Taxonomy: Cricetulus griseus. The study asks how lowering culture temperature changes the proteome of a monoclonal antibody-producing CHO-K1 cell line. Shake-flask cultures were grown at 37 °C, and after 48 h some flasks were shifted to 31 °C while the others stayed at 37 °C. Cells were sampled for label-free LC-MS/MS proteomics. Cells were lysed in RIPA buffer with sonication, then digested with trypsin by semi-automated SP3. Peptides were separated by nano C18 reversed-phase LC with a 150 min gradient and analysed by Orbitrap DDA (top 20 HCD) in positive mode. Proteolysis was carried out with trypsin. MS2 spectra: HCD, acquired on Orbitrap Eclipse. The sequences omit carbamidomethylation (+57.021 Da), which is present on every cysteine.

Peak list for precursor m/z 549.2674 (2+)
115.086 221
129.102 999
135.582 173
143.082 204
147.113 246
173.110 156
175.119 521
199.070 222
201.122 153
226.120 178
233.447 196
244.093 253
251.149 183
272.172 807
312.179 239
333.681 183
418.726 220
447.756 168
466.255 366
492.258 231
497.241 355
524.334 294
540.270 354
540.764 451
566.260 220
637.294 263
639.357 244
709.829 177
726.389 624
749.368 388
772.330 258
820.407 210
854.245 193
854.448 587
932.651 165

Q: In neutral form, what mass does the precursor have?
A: 1096.520 Da, found by subtracting 1.00728 from the m/z and multiplying the difference by 2.

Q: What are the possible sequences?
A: NEQSDLVHR (confidence 0.99)

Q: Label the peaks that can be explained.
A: 175.119 [y1] | 244.093 [b2] | 312.179 [y2] | 418.726 [y7-H2O 2+] | 524.334 [y4] | 540.270 [p-H2O 2+] | 639.357 [y5] | 726.389 [y6] | 854.448 [y7]